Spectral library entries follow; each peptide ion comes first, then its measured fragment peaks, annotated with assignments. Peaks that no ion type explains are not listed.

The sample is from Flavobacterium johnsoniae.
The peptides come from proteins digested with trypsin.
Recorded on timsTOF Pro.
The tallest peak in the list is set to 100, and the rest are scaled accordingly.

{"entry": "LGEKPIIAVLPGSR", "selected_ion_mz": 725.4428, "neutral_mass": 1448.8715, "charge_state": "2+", "mzs": [1449.878, 1022.628, 628.373, 428.248, 300.156, 576.368, 699.413, 638.380, 410.233, 575.869, 925.577, 525.298, 921.564, 416.227, 529.311, 1005.617, 716.937, 812.504, 512.270, 629.391], "intensities": [100, 18, 5, 5, 3, 3, 3, 3, 3, 3, 3, 3, 2, 2, 1, 1, 1, 1, 1, 1], "ann": ["parent", "y10", "y6", "b4", "b3", "y11++ iso1", "y7", "b6", "b4-H2O", "y11++", "y9", "b5", "b9", "y4", "y5", "y10-NH3", "parent-NH3++", "y8", "y5-NH3", "b13-H2O++"]}
Match probability: 99%

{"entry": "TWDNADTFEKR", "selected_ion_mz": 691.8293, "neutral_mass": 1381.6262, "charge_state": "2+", "mzs": [1095.501, 795.391, 260.139, 303.214, 517.210, 680.377, 641.289, 432.249, 588.235, 403.162, 539.253, 866.448, 571.216], "intensities": [100, 30, 25, 25, 24, 23, 19, 19, 18, 16, 15, 11, 9], "ann": ["y9", "y6", "a2", "y2", "b4", "y5", "y10++", "y3", "b5", "b3", "y9-H2O++", "y7", "b5-NH3"]}
Match probability: 90%

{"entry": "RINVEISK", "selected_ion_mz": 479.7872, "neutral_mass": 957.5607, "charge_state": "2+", "mzs": [958.566, 612.349, 725.432, 483.302, 784.469, 812.462, 697.438, 347.228, 455.310, 584.356, 306.679, 471.282, 689.380, 217.117, 466.269, 397.734, 234.144, 707.429, 367.211, 802.470, 384.242], "intensities": [100, 58, 56, 17, 13, 11, 11, 8, 7, 4, 4, 4, 4, 3, 3, 2, 2, 2, 2, 2, 1], "ann": ["parent", "b5", "b6", "b4", "y7-H2O", "b7", "a6", "y3", "a4", "a5", "b5++", "parent-NH3++", "y6", "y2-NH3", "b4-NH3", "b7-H2O++", "y2", "b6-H2O", "b3-NH3", "y7", "b3"]}
Match probability: 99%